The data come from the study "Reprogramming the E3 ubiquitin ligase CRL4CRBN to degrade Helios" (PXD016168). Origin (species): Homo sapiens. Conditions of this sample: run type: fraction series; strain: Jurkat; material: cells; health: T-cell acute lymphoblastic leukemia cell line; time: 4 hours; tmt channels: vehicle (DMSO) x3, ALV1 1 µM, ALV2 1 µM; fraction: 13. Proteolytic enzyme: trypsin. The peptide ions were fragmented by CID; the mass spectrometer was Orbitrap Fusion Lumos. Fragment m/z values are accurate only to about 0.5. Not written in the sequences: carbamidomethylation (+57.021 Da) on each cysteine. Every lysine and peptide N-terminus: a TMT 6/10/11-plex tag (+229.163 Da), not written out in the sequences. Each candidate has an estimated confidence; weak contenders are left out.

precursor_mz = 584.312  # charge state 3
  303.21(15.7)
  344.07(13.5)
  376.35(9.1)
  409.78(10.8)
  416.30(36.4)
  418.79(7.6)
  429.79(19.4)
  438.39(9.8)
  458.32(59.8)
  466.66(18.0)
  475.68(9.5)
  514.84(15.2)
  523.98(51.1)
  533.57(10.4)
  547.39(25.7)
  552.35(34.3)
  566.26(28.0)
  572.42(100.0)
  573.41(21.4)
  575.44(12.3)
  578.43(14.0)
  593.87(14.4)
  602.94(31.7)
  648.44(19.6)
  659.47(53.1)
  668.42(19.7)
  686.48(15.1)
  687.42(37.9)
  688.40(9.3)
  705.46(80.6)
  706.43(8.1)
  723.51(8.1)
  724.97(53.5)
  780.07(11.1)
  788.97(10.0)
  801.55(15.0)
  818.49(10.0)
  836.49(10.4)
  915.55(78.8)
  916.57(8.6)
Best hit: IMVLDGGMGTMIQR (99%)
Mods: only the fixed ones
Calculated mass: 1749.9143 Da
Organism: Homo sapiens
Observed mass: 1749.914 Da
Residues the ladder does not order: I1-L4
Identified fragments:
303.21,y2
409.78,y7-H2O²⁺
416.30,y3
418.79,y7²⁺
438.39,y8-H2O²⁺
458.32,b7²⁺
475.68,y9²⁺
514.84,b8-H2O²⁺
523.98,b8²⁺
533.57,y10²⁺
547.39,y4
552.35,b9²⁺
578.43,prec-H2O³⁺
593.87,b10-H2O²⁺
602.94,b10²⁺
648.44,y5
659.47,b11-H2O²⁺
668.42,b11²⁺ or b4-H2O
686.48,b4
687.42,y6-H2O
705.46,y6
706.43,y6 isotope
724.97,b12²⁺
780.07,b13-H2O²⁺
788.97,b13²⁺
801.55,b5
818.49,y7-H2O
836.49,y7
915.55,b7
916.57,b7 isotope